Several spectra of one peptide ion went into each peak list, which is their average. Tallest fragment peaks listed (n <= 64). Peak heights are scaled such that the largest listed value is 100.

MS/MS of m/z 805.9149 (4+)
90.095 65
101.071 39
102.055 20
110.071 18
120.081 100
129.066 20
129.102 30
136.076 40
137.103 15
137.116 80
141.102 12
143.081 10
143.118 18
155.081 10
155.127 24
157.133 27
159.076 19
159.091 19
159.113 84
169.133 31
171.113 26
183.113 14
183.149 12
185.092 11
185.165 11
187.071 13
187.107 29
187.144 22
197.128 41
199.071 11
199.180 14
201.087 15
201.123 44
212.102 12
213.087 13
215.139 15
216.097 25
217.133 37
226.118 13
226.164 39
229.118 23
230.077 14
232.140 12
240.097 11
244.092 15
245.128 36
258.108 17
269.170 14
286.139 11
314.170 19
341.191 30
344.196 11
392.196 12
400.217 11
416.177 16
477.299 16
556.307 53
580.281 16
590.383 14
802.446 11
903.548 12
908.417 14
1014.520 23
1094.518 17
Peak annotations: y1 +K[+8.0142] (155.13) | y2 +N (269.17) | b2 +NT (216.10) | y1-H2O (137.12) | b2-NH3 (199.07) | imm(Q) (101.07) | imm(E) (102.06) | imm(F) (120.08)
Best match: NTNFEDAK[+8.0142]VLAEQALAQPTTDELMTLVNK[+8.0142] (60%); none of these (40%)

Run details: This one is from Escherichia coli. Fragmentation | HCD.